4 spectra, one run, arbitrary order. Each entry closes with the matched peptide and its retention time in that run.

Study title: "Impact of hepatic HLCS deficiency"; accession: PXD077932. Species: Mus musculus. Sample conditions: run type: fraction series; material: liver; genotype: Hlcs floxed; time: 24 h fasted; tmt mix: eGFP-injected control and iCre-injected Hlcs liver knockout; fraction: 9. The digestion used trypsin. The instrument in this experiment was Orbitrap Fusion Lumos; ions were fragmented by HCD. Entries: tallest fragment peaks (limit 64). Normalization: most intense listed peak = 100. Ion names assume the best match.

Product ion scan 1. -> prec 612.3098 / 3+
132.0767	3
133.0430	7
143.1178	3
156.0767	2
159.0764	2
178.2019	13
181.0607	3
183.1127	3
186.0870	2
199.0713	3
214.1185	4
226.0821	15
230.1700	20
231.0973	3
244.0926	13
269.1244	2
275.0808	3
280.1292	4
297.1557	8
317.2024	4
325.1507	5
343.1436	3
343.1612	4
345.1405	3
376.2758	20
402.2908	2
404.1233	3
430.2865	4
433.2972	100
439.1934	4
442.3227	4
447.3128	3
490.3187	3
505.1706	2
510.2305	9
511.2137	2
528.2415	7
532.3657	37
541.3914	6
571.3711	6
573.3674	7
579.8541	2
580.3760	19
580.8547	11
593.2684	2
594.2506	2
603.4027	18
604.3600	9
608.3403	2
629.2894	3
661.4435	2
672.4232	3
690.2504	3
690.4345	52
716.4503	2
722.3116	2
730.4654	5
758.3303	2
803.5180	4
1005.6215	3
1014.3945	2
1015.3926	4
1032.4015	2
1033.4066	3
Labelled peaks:
133.0430  immonium C(cam)
159.0764  internal-SA
186.0870  internal-NA
214.1185  internal-NV
226.0821  b2-18
230.1700  intact tag
231.0973  internal-TE
244.0926  b2
275.0808  internal-NC[+57.0215]
325.1507  b3-18
343.1612  b3
345.1405  internal-TEN
376.2758  y1
404.1233  internal-ENC[+57.0215]
433.2972  y2
439.1934  b4-18
505.1706  internal-TENC[+57.0215]
510.2305  b5-18
511.2137  b5-17
528.2415  b5
532.3657  y3
603.4027  y4
629.2894  b6
672.4232  y5-18
690.4345  y5
758.3303  b7
803.5180  y6
1014.3945  b9-18
1032.4015  b9
First choice: ENVNATENC[+57.0215]ISAVGK[+229.1629] (almost certain)
Retention time: 41.5 min

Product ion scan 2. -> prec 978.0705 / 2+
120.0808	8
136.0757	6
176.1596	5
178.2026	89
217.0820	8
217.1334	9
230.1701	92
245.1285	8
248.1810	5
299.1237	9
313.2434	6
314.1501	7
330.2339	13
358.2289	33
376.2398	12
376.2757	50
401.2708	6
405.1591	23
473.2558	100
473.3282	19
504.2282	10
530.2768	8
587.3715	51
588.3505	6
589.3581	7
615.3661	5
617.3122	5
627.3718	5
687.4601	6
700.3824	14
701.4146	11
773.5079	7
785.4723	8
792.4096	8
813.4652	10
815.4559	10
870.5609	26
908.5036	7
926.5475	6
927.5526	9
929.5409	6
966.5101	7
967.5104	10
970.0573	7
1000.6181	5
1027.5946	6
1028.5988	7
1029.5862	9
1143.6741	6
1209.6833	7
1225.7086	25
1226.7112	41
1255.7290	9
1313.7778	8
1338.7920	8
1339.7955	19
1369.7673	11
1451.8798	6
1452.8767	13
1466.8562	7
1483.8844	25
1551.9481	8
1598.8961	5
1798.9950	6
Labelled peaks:
230.1701  intact tag
330.2339  a1
358.2289  b1
376.2757  y1
473.2558  b2
530.2768  b3
587.3715  y3
700.3824  b5
701.4146  y4
785.4723  a6
813.4652  b6
815.4559  y5
926.5475  b7
1027.5946  b8
1029.5862  y7
First choice: [+229.1629]-QN[+0.9840]GIGILTLNNPNK[+229.1629] (almost certain)
Retention time: 62.5 min

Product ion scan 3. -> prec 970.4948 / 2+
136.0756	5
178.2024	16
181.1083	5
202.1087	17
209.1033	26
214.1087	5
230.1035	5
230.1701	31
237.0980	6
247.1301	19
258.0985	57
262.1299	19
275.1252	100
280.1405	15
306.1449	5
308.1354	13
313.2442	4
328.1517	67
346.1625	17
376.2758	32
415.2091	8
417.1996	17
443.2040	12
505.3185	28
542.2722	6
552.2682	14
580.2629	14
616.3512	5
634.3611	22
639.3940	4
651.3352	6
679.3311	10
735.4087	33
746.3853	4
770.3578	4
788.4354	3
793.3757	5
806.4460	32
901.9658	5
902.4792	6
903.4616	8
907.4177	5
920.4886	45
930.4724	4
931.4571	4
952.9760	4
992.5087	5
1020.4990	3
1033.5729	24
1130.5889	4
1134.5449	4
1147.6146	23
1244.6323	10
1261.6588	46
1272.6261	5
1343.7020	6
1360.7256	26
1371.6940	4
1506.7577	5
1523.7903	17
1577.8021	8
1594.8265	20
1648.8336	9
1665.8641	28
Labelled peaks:
136.0756  immonium Y
181.1083  internal-HA-28
209.1033  internal-HA
230.1701  intact tag
247.1301  a2
275.1252  b2
280.1405  internal-HAA
306.1449  internal-AAY
328.1517  b3-18
346.1625  b3
376.2758  y1
417.1996  b4
443.2040  internal-HAAY
505.3185  y2
552.2682  a5
580.2629  b5
616.3512  y3-18
634.3611  y3
651.3352  a6
679.3311  b6
735.4087  y4
788.4354  y5-18
793.3757  b7
806.4460  y5
901.9658  y14^2
902.4792  y6-18
903.4616  y6-17
907.4177  b8
920.4886  y6
992.5087  a9
1020.4990  b9
1033.5729  y7
1130.5889  y8-17
1134.5449  b10
1147.6146  y8
1244.6323  y9-17
1261.6588  y9
1343.7020  y10-17
1360.7256  y10
1506.7577  y11-17
1523.7903  y11
1577.8021  y12-17
1594.8265  y12
1648.8336  y13-17
1665.8641  y13
First choice: HHAAYVNNLNATEEK[+229.1629] (almost certain)
Retention time: 28.2 min

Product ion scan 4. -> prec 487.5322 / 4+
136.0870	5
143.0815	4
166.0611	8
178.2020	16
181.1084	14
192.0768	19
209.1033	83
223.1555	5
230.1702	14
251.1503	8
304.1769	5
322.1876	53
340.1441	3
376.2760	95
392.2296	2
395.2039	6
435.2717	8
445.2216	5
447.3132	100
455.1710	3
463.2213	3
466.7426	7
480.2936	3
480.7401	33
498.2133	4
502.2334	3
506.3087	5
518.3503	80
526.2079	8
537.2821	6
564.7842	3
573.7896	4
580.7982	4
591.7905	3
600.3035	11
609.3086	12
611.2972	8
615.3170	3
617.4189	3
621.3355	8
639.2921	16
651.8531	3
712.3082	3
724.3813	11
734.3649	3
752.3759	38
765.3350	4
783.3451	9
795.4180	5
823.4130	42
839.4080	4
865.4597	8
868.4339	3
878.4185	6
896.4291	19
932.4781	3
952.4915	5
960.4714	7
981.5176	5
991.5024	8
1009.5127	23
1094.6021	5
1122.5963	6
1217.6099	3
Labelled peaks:
143.0815  internal-AA
181.1084  a2
209.1033  b2
223.1555  internal-HL-28
230.1702  intact tag
251.1503  internal-HL
304.1769  b3-18
322.1876  b3
340.1441  internal-MAH
376.2760  y1
395.2039  internal-HISG
435.2717  b4
447.3132  y2
455.1710  internal-DMAH
480.7401  b9^2
506.3087  b5
518.3503  y3
537.2821  b10^2
580.7982  b11^2
600.3035  b12-18^2
609.3086  b12^2
617.4189  y4
621.3355  b6
724.3813  a7
734.3649  b7-18
752.3759  b7
795.4180  a8
823.4130  b8
932.4781  a9
960.4714  b9
1217.6099  b12
First choice: AHLLADMAHISGLVAAK[+229.1629] (almost certain)
Retention time: 64.9 min